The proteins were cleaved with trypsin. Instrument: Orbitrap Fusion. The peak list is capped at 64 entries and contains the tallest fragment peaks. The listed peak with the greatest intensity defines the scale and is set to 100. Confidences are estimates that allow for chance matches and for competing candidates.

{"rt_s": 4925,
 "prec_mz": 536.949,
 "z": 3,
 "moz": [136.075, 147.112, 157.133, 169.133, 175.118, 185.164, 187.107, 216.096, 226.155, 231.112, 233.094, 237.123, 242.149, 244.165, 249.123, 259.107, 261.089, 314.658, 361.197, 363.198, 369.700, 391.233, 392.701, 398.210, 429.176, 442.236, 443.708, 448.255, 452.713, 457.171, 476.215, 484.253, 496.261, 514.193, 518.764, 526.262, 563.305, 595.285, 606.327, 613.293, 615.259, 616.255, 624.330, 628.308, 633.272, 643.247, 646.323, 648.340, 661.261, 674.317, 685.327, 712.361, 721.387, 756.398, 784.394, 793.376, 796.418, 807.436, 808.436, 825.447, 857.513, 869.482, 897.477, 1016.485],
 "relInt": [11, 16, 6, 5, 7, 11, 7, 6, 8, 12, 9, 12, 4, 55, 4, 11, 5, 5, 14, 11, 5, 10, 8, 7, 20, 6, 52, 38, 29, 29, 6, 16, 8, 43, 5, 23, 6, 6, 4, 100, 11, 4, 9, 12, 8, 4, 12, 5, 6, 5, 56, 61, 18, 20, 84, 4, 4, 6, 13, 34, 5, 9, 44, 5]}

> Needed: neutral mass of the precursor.
1607.825 Da, where the mass equals 3 times (m/z − 1.00728).

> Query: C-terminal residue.
That is arginine (R).

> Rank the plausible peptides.
- RIGDADGVLVSYTSR (prob. 99%)

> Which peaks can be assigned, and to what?
136.08 is imm Y; 175.12 is y1; 187.11 is internal VS; 314.66 is b6(2+); 363.20 is y3; 392.70 is b8(2+); 442.24 is b4; 526.26 is y4; 595.29 is y5-H2O; 613.29 is y5; 628.31 is b6; 685.33 is b7; 712.36 is y6; 756.40 is a8; 784.39 is b8; 807.44 is y7-H2O; 825.45 is y7; 869.48 is a9; 897.48 is b9